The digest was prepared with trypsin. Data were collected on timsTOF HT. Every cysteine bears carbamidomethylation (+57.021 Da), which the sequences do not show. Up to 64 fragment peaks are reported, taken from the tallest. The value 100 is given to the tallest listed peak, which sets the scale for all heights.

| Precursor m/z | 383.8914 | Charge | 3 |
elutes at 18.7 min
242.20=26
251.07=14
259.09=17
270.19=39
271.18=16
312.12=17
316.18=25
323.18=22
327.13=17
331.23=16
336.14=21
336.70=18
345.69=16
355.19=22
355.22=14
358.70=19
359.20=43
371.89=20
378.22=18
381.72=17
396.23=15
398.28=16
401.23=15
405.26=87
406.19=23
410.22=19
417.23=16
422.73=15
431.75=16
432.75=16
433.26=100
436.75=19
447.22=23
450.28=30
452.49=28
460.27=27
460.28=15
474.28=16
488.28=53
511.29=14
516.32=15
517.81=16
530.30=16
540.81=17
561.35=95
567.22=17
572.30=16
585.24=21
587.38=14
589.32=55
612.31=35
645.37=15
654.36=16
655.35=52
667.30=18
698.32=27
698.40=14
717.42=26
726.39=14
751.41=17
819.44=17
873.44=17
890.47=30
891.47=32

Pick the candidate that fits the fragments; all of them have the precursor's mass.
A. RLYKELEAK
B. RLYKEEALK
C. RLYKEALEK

B, which is RLYKEEALK. b and y ions with a match: 8 for A, 12 for B and 8 for C.

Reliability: high
Annotated peaks:
- y3+, 331.23
- y4+, 460.28
- y5+, 589.32
- y6+, 717.42
- y6++, 359.20
- b2+, 270.19
- b3+, 433.26
- b4+, 561.35
- b5++, 345.69
- b6+, 819.44
- b6++, 410.22
- b7+, 890.47
- y5-NH3+, 572.30
- y8-H2O++, 488.28
- b5-H2O++, 336.70
- b7-NH3+, 873.44
- a2+, 242.20
- a3+, 405.26
- precursor-NH3+++, 378.22
- b7+ M+1, 891.47